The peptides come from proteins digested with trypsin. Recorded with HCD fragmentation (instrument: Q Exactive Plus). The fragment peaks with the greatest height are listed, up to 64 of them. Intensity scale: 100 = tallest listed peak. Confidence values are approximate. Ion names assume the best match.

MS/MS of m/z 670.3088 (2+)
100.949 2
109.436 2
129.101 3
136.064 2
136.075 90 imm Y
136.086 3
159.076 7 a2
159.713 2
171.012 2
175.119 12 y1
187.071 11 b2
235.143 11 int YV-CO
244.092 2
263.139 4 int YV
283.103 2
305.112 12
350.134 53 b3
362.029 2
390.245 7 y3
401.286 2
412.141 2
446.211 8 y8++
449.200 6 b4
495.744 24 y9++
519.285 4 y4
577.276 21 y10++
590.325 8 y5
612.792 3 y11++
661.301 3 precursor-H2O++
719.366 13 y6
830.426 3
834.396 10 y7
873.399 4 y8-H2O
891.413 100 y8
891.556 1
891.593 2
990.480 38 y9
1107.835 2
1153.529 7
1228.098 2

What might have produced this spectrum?
DAYVGDEAQ(+0.98)SKR, 99%

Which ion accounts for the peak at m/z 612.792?
Ion y11++ is the peak at m/z 612.792: the last 11 residues (AYVGDEAQSKR), charge 2+.

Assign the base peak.
m/z 891.413 is labelled y8, which refers to the last 8 residues (GDEAQSKR), charge 1+.

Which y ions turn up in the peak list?
y1, y3, y4, y5, y6, y7, y8, y9, y10 and y11.